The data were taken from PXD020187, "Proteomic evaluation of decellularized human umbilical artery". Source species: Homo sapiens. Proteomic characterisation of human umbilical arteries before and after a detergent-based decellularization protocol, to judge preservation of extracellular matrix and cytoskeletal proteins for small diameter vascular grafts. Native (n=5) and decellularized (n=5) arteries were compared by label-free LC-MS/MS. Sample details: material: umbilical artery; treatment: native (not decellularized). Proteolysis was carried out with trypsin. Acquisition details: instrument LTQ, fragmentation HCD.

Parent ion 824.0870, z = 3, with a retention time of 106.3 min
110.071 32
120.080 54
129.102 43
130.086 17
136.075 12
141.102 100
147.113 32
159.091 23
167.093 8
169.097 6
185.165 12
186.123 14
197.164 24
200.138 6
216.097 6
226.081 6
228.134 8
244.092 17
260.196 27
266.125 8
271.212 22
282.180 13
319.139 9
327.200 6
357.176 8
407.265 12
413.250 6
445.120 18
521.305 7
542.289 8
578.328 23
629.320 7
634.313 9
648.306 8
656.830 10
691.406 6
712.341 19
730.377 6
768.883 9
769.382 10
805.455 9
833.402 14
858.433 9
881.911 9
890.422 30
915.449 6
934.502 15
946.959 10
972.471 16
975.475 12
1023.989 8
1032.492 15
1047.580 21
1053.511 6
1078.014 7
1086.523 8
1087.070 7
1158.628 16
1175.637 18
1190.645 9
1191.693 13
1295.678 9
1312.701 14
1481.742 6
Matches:
#1 [Carbamidomethyl]-KINESTQNWHQLENIGNFIK: 0.70
#2 K[Carbamidomethyl]INESTQNWHQLENIGNFIK: 0.20
Protein match: Calponin-1 (CNN1, P51911)
Position in protein: 74-93
Protein's organism: Homo sapiens
Peak annotations (first sequence): 147.113 is y1, 260.196 is y2, 407.265 is y3, 521.305 is y4, 578.328 is y5, 691.406 is y6, 805.455 is y7, 934.502 is y8, 1047.580 is y9, 1175.637 is y10, 1312.701 is y11, 1086.523 is y18(2+), 186.123 is b1, 413.250 is b3, 542.289 is b4, 629.320 is b5, 730.377 is b6, 858.433 is b7, 972.471 is b8, 648.306 is b10(2+), 712.341 is b11(2+), 768.883 is b12(2+), 833.402 is b13(2+), 890.422 is b14(2+), 946.959 is b15(2+), 975.475 is b16(2+), 1032.492 is b17(2+), 129.102 is y1-H2O, 130.086 is y1-NH3, 1295.678 is y11-NH3, 1481.742 is y12-NH3, 1078.014 is y18-NH3(2+), 282.180 is b2-NH3, 141.102 is b2-H2O(2+), 357.176 is b6-NH3(2+), 881.911 is b14-NH3(2+), 1023.989 is b17-NH3(2+), 271.212 is a2, 200.138 is IN-CO internal, 216.097 is NE-CO internal, 226.081 is NE-H2O internal, 228.134 is IN internal, 244.092 is NE internal, 266.125 is HQ internal, 319.139 is GNF internal, 110.071 is Imm-H, 120.080 is Imm-F, 159.091 is Imm-W, 769.382 is b12(2+) iso1